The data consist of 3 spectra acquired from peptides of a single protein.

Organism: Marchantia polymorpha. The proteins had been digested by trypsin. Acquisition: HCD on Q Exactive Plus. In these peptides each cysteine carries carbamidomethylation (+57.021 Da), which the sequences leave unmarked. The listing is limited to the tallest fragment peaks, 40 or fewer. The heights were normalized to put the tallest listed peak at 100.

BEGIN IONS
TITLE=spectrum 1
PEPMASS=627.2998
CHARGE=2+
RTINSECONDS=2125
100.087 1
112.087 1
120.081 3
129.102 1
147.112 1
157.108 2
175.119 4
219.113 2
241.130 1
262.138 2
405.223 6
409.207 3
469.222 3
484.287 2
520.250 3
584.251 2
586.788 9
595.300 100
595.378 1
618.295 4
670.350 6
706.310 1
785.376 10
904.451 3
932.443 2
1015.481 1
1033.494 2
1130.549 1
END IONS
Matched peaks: 175.119 = y1 +R, 469.222 = y3 +FM(ox), 584.251 = y4 +D, 484.287 = b4, 670.350 = b6 +AD, 785.376 = b7 +D, 932.443 = b8 +F, 157.108 = y1-18, 405.223 = y3-64, 520.250 = y4-64, 706.310 = y6-64, 1033.494 = y9-64, 1015.481 = b9-64, 904.451 = a8, 595.300 = prec-64^2+, 618.295 = prec-18^2+, 112.087 = R-17 immonium, 120.081 = F immonium
What it could be:
* RVVEADDFM(ox)R (confidence 0.99)

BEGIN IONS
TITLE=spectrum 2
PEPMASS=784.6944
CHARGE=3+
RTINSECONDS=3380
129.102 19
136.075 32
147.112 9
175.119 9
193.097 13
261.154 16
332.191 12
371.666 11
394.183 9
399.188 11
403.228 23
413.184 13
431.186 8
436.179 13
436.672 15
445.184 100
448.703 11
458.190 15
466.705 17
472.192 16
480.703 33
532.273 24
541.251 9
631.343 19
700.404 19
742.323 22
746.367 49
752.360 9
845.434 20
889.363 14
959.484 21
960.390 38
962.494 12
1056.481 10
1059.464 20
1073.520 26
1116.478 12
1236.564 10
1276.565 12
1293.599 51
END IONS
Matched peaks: 147.112 = y1 +K, 261.154 = y2 +N, 332.191 = y3 +A, 403.228 = y4 +A, 532.273 = y5 +E, 631.343 = y6 +V, 746.367 = y7 +D, 845.434 = y8 +V, 959.484 = y9 +N, 1073.520 = y10 +N, 1236.564 = y11 +Y, 1293.599 = y12 +G, 394.183 = b5, 541.251 = b6 +F, 742.323 = b8 +SN, 371.666 = b8^2+, 889.363 = b9 +M(ox), 445.184 = b9^2+, 960.390 = b10 +A, 480.703 = b10^2+, 1059.464 = b11 +V, 1116.478 = b12 +G, 129.102 = y1-18, 1056.481 = y10-17, 1276.565 = y12-17, 436.179 = b9-18^2+, 436.672 = b9-17^2+, 472.192 = b10-17^2+, 136.075 = Y immonium
What it could be:
* AGGHAFSNM(ox)AVGYNNVDVEAANK (confidence 0.99)

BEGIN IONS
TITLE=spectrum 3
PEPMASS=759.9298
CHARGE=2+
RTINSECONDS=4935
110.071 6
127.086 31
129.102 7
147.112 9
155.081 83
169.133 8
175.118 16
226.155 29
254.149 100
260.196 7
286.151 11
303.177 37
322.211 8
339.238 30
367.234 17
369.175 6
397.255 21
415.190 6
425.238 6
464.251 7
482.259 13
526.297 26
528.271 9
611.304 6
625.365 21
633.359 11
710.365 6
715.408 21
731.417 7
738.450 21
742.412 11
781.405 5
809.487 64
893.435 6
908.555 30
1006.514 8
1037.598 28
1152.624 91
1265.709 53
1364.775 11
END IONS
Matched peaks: 147.112 = y1 +K, 260.196 = y2 +L, 397.255 = y3 +H, 526.297 = y4 +E, 625.365 = y5 +V, 738.450 = y6 +L, 809.487 = y7 +A, 908.555 = y8 +V, 1037.598 = y9 +E, 1152.624 = y10 +D, 1265.709 = y11 +I, 633.359 = y11^2+, 1364.775 = y12 +V, 731.417 = y13^2+ +P, 155.081 = b2 +GP, 254.149 = b3 +V, 367.234 = b4 +I, 482.259 = b5 +D, 611.304 = b6 +E, 710.365 = b7 +V, 781.405 = b8 +A, 129.102 = y1-18, 464.251 = b5-18, 127.086 = a2, 226.155 = a3, 339.238 = a4, 425.238 = internal PVID, 110.071 = H immonium
What it could be:
* GPVIDEVALVEHLK (confidence 0.99)

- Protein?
  glycerate dehydrogenase (AXG93_3384s1960, A0A176WGK2).

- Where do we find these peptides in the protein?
  AGGHAFSNMAVGYNNVDVEAANK (84-106), RVVEADDFMR (191-200), GPVIDEVALVEHLK (328-341).

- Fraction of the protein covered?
  Of the 463 residues in the protein, the peptides cover 47, or 10%.